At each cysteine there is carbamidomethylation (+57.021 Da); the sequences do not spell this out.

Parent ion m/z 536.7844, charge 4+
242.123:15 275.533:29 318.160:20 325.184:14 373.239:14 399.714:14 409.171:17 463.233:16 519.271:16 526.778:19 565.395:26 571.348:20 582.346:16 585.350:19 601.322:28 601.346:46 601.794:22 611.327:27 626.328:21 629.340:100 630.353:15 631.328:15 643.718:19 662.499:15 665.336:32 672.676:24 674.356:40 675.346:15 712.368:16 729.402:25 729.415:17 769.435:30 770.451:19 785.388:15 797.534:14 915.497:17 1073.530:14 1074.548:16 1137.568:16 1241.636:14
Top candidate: DLRPFPAPPTHWFLGHQK [0.90]
Modified residues: none | Elemental formula: C103H146N28O23 | Theoretical neutral mass: 2143.1116 Da | Precursor mass error: -1.4 ppm | Matched intensity: 38% | Backbone bonds with an ion: 6 of 17 | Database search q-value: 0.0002 | Source protein: Cytochrome P450 4X1 (CYP4X1, Q8N118) | Species: Homo sapiens
Peaks accounted for: 526.778 y8++, 582.346 y5, 601.346 a5, 611.327 b5-H2O, 629.340 b5, 665.336 y11-H2O++, 674.356 y11++, 712.368 y6-NH3, 729.402 y6, 915.497 y7

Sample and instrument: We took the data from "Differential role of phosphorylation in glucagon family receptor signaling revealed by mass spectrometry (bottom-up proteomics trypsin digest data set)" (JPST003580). Species: Homo sapiens. The sample: strain: FreeStyle 293-F; material: cells; treatment: biotinylated GCGR agonist; dose: 1 µM; time: 10 min. Enzymatic digestion was performed using trypsin.